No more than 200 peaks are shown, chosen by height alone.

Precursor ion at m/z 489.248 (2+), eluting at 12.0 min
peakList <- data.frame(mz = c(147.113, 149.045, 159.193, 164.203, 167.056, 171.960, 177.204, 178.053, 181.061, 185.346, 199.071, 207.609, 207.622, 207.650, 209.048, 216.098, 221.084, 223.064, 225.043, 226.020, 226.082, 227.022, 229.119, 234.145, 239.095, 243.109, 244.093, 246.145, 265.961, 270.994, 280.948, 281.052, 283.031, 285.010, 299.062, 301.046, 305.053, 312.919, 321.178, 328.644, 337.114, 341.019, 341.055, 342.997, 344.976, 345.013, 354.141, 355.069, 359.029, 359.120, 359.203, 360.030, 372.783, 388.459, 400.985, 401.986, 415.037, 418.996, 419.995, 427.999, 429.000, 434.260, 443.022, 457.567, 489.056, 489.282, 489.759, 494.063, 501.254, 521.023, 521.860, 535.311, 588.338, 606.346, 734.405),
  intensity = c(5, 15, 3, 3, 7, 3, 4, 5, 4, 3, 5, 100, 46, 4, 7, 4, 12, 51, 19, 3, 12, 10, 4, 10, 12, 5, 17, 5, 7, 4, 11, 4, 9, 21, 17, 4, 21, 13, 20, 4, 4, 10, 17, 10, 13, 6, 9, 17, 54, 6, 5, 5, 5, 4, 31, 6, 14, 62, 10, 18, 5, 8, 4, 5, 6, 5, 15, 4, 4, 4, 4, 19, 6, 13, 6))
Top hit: ENQATISSK
Conf.: strong, 90%
Mods: none
Molecular formula: C39H68N12O17
Calculated mass: 976.4825 Da
Matched intensity: 14%
Backbone bonds with an ion: 7 of 8
From protein: Albumin (Alb, P07724)
Measured neutral mass: 976.481 Da
Specificity: one end was not made by the enzyme
Peak annotations: 321.18 = y3 | 535.31 = y5 | 244.09 = b2 | 606.35 = y6 | 226.08 = b2-H2O | 234.15 = y2 | 354.14 = b3-H2O | 434.26 = y4 | 734.41 = y7 | 588.34 = y6-H2O | 147.11 = y1 | 216.10 = a2

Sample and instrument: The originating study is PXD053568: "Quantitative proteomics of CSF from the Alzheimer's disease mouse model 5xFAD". The sample was sourced from Mus musculus. The study tests how amyloid pathology in the 5xFAD Alzheimer's disease mouse model changes the cerebrospinal fluid proteome, using an improved CSF collection method. CSF from 7-month-old 5xFAD mice and wild-type littermates (n = 5 each) was analysed by label-free LC-MS/MS with both data-dependent and data-independent acquisition. Sample conditions: material: cerebrospinal fluid. Digested with trypsin. MS2 spectra: HCD, acquired on Q Exactive HF.